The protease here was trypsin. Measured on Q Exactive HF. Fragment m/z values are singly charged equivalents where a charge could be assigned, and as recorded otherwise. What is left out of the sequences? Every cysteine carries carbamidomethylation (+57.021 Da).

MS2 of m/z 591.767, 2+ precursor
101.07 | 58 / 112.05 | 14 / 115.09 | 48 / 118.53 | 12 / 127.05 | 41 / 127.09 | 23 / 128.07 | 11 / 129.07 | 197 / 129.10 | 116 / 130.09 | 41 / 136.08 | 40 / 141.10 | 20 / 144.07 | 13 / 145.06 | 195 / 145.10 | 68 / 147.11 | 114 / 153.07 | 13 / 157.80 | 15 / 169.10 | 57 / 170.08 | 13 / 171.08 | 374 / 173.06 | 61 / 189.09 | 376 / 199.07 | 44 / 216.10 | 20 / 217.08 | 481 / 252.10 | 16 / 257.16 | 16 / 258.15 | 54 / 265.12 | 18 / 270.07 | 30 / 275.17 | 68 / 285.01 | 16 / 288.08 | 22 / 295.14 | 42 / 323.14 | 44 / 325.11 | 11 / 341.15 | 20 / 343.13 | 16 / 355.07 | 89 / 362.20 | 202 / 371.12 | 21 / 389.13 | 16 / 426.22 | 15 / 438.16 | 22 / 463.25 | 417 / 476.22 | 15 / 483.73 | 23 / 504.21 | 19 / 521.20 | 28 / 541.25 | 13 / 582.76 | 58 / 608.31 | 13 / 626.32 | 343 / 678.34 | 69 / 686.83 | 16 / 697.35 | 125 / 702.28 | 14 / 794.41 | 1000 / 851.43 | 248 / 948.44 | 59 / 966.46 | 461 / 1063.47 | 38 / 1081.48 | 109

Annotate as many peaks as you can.
147.11 (y1 +K); 275.17 (y2 +Q); 362.20 (y3 +S); 463.25 (y4 +T); 626.32 (y5 +Y); 697.35 (y6 +A); 794.41 (y7 +P); 851.43 (y8 +G); 426.22 (y8^2+); 966.46 (y9 +N[Deamidated]); 483.73 (y9^2+); 1081.48 (y10 +D); 541.25 (y10^2+); 217.08 (b2 +TD); 389.13 (b4 +N[Deamidated]G); 129.10 (y1-18); 130.09 (y1-17); 257.16 (y2-18); 258.15 (y2-17); 608.31 (y5-18); 948.44 (y9-18); 1063.47 (y10-18); 199.07 (b2-18); 371.12 (b4-18); 702.28 (b7-18); 189.09 (a2); 582.76 (prec-18^2+); 141.10 (internal PA-28); 145.06 (internal N[Deamidated]G-28); 169.10 (internal PA); 173.06 (internal N[Deamidated]G); 216.10 (internal SQ); 265.12 (internal YT); 288.08 (internal DN[Deamidated]G); 341.15 (internal N[Deamidated]GPA); 101.07 (imm. Q); 136.08 (imm. Y)

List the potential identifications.
TDN[Deamidated]GPAYTSQK [confident, 99%]

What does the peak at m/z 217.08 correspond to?
m/z: 217.08 | Ion: b2 | Description: the first 2 residues (TD), charge 1+

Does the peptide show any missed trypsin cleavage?
Missed sites: 0.